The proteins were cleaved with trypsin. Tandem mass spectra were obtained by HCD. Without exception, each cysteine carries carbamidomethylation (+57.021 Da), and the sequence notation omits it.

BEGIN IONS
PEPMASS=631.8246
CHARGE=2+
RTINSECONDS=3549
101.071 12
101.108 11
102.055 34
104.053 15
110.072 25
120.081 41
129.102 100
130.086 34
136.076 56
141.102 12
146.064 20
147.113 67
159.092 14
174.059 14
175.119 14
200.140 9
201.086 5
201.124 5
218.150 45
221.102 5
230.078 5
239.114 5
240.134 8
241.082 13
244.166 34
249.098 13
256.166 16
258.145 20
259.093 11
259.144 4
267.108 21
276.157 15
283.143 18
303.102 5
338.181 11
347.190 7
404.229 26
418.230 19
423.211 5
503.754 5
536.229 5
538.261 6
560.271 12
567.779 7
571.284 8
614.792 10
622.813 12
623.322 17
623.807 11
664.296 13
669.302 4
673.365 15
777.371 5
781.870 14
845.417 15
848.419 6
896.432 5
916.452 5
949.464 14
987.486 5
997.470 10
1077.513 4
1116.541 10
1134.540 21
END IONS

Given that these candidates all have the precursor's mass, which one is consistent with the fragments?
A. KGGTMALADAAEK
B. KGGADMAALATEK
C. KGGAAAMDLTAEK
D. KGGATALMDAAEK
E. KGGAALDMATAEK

Answer: D
Totals of matched b and y ions: 12 for A, 8 for B, 10 for C, 16 for D and 10 for E.

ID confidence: 0.99
Assignments:
147.113	y1
276.157	y2
347.190	y3
418.230	y4
664.296	y6
777.371	y7
848.419	y8
949.464	y9
1077.513	y11
1134.540	y12
567.779	y12²⁺
845.417	b9
423.211	b9²⁺
916.452	b10
987.486	b11
1116.541	b12
129.102	y1-H2O
130.086	y1-NH3
258.145	y2-H2O
101.108	a1
622.813	p-H2O²⁺
623.322	p-NH3²⁺
102.055	immonium E
104.053	immonium M